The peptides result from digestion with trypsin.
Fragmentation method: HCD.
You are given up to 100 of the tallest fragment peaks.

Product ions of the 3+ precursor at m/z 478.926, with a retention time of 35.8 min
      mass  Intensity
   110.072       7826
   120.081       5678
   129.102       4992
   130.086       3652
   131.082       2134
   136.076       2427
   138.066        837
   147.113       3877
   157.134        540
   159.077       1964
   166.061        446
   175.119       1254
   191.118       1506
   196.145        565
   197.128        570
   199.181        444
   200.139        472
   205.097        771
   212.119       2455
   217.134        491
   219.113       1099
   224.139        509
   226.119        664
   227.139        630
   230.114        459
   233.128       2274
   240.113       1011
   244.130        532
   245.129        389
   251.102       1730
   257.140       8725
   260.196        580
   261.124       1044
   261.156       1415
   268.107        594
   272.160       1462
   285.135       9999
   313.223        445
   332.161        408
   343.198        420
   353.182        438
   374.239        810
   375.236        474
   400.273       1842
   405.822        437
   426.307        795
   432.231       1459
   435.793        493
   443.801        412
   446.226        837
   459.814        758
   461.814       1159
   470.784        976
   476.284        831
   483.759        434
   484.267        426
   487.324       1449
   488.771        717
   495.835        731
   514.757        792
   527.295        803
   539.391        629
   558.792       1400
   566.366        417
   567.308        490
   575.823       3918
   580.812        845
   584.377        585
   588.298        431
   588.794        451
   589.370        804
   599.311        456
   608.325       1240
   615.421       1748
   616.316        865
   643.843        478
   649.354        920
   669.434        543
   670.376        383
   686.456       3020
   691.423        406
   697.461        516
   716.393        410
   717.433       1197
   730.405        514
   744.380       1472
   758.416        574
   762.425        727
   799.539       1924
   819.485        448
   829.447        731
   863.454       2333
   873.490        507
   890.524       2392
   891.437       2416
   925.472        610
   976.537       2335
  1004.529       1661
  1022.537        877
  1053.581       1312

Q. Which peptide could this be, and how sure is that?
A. {"HFPYAQRQFLK": "99%"}

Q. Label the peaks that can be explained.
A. 147.113 = y1; 260.196 = y2; 691.423 = y5; 819.485 = y6; 890.524 = y7; 1053.581 = y8; 527.295 = y8^2+; 575.823 = y9^2+; 649.354 = y10^2+; 285.135 = b2; 514.757 = b8^2+; 588.298 = b9^2+; 129.102 = y1-18; 130.086 = y1-17; 873.490 = y7-17; 567.308 = y9-17^2+; 257.140 = a2; 217.134 = FP-28 internal; 233.128 = PY-28 internal; 245.129 = FP internal; 261.124 = PY internal; 332.161 = PYA internal; 616.316 = PYAQR internal; 744.380 = PYAQRQ internal; 110.072 = imm H; 120.081 = imm F; 136.076 = imm Y